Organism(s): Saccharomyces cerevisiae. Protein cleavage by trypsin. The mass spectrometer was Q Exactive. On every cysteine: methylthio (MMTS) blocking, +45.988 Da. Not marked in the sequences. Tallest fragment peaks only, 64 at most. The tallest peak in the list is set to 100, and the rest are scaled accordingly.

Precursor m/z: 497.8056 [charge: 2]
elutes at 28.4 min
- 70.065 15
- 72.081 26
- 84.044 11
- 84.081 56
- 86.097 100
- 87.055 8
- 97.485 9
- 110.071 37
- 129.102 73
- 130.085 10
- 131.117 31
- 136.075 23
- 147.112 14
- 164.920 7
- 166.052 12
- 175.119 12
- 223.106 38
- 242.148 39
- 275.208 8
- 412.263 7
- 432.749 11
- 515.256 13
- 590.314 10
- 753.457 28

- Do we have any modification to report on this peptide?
  No modifications to list.

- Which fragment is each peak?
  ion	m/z
imm(V)	72.081
imm(E-H2O)	84.044
imm(K-NH3)	84.081
imm(L/I)	86.097
imm(H)	110.071
y1-H2O	129.102
y1-NH3	130.085
y1	147.112
b2	242.148
y2	275.208
y3	412.263
y7-NH3(2+)	432.749
y6	753.457

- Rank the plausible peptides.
  1) LQEVLHKK [98%]